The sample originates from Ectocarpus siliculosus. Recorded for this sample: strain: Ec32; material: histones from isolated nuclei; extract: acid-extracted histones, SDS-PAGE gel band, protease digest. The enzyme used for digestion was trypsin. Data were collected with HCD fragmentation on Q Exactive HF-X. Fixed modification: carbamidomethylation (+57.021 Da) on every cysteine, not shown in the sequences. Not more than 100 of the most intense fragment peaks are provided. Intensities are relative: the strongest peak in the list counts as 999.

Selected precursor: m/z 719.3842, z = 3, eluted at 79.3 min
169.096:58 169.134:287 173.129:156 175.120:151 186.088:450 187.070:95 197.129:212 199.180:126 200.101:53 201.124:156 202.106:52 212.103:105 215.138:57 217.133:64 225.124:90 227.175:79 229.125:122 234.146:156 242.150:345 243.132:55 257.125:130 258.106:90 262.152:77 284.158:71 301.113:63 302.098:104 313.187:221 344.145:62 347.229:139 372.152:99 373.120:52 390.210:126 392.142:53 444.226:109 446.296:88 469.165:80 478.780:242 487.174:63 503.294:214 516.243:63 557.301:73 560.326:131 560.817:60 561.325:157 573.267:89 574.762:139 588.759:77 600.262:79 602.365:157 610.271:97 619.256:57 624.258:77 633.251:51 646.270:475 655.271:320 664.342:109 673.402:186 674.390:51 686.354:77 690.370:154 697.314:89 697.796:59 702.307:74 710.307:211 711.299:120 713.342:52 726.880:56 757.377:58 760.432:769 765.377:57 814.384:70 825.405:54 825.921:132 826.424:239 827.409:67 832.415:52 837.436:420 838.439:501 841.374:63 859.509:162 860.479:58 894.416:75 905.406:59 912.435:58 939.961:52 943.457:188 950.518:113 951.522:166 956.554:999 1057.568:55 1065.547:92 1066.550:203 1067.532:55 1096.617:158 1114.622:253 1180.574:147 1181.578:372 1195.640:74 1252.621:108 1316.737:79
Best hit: LQAMIEAGEVGTPVSAVLQSR (firm)
Formula: C92H158N26O31S | Calculated monoisotopic mass: 2155.1307 Da | Backbone bonds with an ion: 14 of 20 | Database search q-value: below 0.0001 | Protein: Oxidoreductase, NAD-binding, myo-inositol 2-dehydrogenase (Esi_0110_0059, D7FHR9) | Protein positions: 157-177 | Species: Ectocarpus siliculosus | Residues whose order the peaks leave open: L1-Q2, I5-E6, A7-E9, G11-T12, P13-V14
Fragment ions: 175.12 y1 | 225.12 b2-NH3 | 242.15 b2 | 262.15 y2 | 313.19 b3 | 390.21 y3 | 444.23 b4 | 478.78 y9 2+ | 503.29 y4 | 602.37 y5 | 673.40 y6 | 686.35 b6 | 760.43 y7 | 943.46 b9 | 956.55 y9 | 1096.62 y11-H2O | 1114.62 y11
Probably co-isolated: GGAADDIFEDVLSK (2+), giving 186.09 b3 | 234.15 y2 | 257.13 b4 | 347.23 y3 | 372.15 b5 | 446.30 y4 | 561.33 y5 | 600.26 b7 | 690.37 y6 | 837.44 y7 | 950.52 y8 | 1065.55 y9 | 1180.57 y10